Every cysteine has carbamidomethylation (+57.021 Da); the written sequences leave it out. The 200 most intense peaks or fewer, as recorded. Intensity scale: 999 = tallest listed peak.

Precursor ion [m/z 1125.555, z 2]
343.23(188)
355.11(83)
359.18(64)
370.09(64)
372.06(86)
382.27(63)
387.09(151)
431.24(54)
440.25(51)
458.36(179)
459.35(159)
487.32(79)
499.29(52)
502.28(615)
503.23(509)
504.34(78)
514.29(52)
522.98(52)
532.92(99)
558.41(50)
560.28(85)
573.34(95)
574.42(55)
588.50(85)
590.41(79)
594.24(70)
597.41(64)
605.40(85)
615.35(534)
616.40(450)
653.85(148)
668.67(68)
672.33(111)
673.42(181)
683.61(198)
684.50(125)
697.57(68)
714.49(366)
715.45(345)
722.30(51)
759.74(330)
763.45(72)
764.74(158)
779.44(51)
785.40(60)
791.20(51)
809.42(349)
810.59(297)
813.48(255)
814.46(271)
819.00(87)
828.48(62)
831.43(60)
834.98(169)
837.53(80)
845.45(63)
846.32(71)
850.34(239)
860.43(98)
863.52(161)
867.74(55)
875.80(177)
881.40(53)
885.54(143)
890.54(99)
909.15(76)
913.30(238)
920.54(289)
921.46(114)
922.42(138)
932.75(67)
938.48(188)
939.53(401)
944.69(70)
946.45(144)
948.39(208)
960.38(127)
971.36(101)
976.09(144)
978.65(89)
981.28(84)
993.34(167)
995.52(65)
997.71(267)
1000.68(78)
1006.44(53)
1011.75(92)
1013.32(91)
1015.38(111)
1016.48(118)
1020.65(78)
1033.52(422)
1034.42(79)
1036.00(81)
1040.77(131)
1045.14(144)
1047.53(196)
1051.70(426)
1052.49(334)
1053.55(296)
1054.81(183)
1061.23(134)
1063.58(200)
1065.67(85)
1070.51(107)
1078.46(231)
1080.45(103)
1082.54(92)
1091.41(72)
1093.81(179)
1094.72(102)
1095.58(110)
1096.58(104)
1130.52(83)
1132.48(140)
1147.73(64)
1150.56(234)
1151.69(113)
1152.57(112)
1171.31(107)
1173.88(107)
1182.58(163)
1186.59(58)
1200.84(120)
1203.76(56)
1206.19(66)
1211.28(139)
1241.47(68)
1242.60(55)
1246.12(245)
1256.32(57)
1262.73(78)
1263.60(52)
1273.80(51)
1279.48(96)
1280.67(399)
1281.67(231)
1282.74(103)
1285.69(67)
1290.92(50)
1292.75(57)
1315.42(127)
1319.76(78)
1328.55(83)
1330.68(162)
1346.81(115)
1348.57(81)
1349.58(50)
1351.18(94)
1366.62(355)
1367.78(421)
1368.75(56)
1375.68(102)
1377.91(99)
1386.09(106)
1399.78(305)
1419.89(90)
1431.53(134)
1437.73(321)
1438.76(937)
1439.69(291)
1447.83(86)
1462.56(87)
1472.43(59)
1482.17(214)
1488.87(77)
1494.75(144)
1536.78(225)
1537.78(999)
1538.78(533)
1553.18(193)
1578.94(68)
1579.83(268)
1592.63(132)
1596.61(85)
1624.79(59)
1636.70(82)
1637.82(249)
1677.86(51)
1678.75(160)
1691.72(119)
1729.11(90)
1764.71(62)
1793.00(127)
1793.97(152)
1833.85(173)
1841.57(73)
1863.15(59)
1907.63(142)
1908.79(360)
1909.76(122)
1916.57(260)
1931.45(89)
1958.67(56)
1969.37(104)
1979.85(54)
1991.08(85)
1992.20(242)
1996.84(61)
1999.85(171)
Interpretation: [Gln->pyro-Glu]-QQFDLVVASEVIEHVDDAPR [99%]
PTMs: cyclisation to pyroglutamate on the N-terminus | Calculated mass: 2249.0964 Da | From protein: Ubiquinone biosynthesis O-methyltransferase, mitochondrial (TCDM_00051, V5BT82) | Residues: 138-157 | Precursor neutral mass: 2249.095 Da | Order not fixed by the main ion series: Q1-F3, S9-E10, A18-R20
Assigned peaks: 343.23 y3; 359.18 a3; 387.09 b3; 440.25 y4-H2O; 458.36 y4; 502.28 b4; 573.34 y5; 597.41 b5-H2O; 615.35 b5; 672.33 y6; 714.49 b6; 785.40 a7; 809.42 y7; 813.48 b7; 938.48 y8; 1033.52 y9-H2O; 1034.42 y9-H2O 13C; 1051.70 y9; 1082.54 b10-H2O; 1150.56 y10; 1151.69 y10 13C; 1182.58 b11-NH3; 1262.73 y11-NH3; 1263.60 y11-NH3 13C; 1366.62 y12; 1437.73 y13; 1536.78 y14; 1578.94 b14; 1677.86 b15; 1793.00 b16; 1793.97 b16 13C

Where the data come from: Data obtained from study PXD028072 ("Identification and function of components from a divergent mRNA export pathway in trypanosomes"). Sample origin: Trypanosoma cruzi Dm28c. Conditions of this sample: strain: Dm28c; genotype: wild type. Peptides were produced with trypsin as the protease. Acquisition was done on LTQ Orbitrap XL ETD. Fragment m/z values are accurate only to about 0.5.